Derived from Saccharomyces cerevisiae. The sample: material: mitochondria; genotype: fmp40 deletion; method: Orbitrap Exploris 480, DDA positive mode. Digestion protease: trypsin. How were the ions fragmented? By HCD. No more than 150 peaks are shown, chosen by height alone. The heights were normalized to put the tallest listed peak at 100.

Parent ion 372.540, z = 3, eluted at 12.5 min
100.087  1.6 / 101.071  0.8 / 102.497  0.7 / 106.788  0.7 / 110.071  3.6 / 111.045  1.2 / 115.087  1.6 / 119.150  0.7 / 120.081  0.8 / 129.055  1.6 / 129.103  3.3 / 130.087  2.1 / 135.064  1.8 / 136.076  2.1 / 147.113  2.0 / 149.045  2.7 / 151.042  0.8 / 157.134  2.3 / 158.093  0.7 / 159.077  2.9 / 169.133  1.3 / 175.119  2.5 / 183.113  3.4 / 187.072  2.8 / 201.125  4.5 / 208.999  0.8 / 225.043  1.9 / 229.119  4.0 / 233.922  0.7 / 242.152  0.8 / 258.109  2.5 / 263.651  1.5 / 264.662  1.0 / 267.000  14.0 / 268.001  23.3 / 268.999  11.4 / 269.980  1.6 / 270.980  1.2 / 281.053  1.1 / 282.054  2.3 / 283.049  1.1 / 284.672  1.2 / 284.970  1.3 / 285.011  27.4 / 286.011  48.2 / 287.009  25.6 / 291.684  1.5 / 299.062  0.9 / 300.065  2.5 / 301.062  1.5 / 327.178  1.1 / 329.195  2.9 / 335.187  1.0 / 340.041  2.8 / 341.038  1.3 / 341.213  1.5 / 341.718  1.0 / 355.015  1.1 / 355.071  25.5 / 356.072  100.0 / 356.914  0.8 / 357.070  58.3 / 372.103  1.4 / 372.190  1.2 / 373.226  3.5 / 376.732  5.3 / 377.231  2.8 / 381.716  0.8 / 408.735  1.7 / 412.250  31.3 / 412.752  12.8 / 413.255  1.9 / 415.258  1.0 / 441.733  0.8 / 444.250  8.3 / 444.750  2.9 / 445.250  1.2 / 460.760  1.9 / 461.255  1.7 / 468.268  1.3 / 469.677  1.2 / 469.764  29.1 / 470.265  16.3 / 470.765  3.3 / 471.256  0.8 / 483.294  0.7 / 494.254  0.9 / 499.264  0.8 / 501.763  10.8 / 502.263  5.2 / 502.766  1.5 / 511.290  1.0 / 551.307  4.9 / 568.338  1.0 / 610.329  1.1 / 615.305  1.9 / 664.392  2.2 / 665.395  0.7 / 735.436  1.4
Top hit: LDAAIM[Oxidation]RPGR (0.90)
Modified residues: oxidation on M6
Calculated mass: 1114.5917 Da
Bonds covered: 5 of 9
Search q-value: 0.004
From protein: Mitochondrial chaperone BCS1 (BCS1, P32839)
Protein's organism: Saccharomyces cerevisiae
Neutral mass: 1114.598 Da
Stretches of unproven order: A4-R7, P8-G9
What each peak is: y1-NH3 158.09, y1 175.12, a2 201.13, b2 229.12, y3 329.20, y7-CH4SO^2 376.73, y7-CH4SO^2 13C 377.23, y7^2 408.74, y8-CH4SO^2 412.25, y8-CH4SO^2 13C 412.75, y8-CH4SO^2 13C2 413.26, y8^2 444.25, y8^2 13C 444.75, y8^2 13C2 445.25, y4-NH3 468.27, y9-CH4SO^2 469.76, y9-CH4SO^2 13C 470.27, y9-CH4SO^2 13C2 470.77, b9^2 471.26, y9^2 501.76, y9^2 13C 502.26, y9^2 13C2 502.77, y5-CH4SO 568.34, y5-NH3 615.31